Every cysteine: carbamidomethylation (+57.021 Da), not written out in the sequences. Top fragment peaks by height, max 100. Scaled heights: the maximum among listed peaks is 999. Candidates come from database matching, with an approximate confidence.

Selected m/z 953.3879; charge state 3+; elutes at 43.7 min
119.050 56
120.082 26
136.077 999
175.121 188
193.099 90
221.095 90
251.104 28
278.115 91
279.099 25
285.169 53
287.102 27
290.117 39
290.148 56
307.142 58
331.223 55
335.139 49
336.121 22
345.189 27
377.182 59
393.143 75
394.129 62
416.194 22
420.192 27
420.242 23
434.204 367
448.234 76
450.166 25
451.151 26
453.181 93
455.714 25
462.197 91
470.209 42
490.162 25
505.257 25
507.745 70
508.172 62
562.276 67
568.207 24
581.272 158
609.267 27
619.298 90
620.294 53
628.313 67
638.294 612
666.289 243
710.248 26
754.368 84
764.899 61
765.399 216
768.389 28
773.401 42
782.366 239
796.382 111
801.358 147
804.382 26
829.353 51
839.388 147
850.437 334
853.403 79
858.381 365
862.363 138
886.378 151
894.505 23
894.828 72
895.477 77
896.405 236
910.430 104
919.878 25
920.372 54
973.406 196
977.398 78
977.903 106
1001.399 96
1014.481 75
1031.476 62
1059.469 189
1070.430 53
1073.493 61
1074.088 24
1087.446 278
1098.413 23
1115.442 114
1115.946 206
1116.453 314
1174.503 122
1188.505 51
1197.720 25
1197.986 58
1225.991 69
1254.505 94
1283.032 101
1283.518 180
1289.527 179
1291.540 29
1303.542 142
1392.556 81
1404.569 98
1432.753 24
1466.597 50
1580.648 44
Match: (+42.01)-RGAYGGGYGGYDDYGGYNDGYGFGSDR (90%)
Formula: C125H160N34O45
Calculated monoisotopic mass: 2857.1277 Da
Precursor error: +5.0 ppm
Explained intensity: 39%
Source protein: Heterogeneous nuclear ribonucleoprotein H2 (HNRNPH2, P55795)
Residues: 233-259
Precursor neutral mass: 2857.142 Da
Stretches of unproven order: R1-Y17
Annotated peaks: 120.08 imm F, 136.08 imm Y, 175.12 y1, 278.12 internal YGG, 287.10 internal NDG, 290.15 y2, 335.14 internal GYN, 336.12 internal GYD, 377.18 y3, 393.14 internal YND, 394.13 internal YDD, 416.19 y4-H2O, 434.20 y4, 450.17 internal GYND, 451.15 internal GYDD, 581.27 y5, 638.29 y6, 801.36 y7, 858.38 y8, 973.41 y9, 1070.43 y10-NH3, 1087.45 y10, 1289.53 y12-H2O

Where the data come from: The material is from Homo sapiens. Enzyme used for proteolysis: trypsin. MS/MS fragmentation: HCD.